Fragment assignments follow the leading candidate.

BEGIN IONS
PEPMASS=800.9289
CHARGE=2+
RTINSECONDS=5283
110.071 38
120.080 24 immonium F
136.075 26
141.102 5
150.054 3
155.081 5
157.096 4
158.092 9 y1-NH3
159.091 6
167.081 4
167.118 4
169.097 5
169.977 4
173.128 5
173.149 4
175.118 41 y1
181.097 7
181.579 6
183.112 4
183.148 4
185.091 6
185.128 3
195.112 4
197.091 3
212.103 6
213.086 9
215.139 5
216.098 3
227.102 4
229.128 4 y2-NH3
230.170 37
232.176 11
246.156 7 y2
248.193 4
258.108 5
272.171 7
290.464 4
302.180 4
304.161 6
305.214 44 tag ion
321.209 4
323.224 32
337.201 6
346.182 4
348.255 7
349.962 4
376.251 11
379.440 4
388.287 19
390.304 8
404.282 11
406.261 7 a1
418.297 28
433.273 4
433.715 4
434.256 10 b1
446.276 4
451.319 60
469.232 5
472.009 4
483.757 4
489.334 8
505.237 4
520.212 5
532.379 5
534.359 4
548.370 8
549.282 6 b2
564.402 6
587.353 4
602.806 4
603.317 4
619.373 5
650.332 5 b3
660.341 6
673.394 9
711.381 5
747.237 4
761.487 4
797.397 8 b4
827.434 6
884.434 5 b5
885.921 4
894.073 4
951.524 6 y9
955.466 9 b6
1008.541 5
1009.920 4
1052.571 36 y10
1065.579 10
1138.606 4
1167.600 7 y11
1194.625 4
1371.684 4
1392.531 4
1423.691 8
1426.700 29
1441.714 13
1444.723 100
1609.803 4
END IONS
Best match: (+304.21)-EDTFSALTSVAR, confident, 99%
Modifications: a TMTpro tag on the N-terminus
Formula: C63[13C]7H114N16[15N]2O24
Calculated monoisotopic mass: 1599.8429 Da
Cleavages seen: 8 of 11
Protein: Prolyl 4-hydroxylase subunit alpha-3 (P4ha3, Q6W3F0)
Taxon: Mus musculus
Order taken from the database: L7-V10

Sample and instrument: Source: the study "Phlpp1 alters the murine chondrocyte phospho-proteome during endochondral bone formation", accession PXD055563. Organism of origin: Mus musculus. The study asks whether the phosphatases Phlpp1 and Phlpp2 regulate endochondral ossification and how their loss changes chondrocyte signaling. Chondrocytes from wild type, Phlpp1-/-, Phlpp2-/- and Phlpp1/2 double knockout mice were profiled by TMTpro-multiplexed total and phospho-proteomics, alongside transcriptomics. Sample details: material: chondrocytes; extract: total protein (unenriched); fraction: 03. Proteins were digested with trypsin. Mass spectrometer: Orbitrap Fusion Lumos.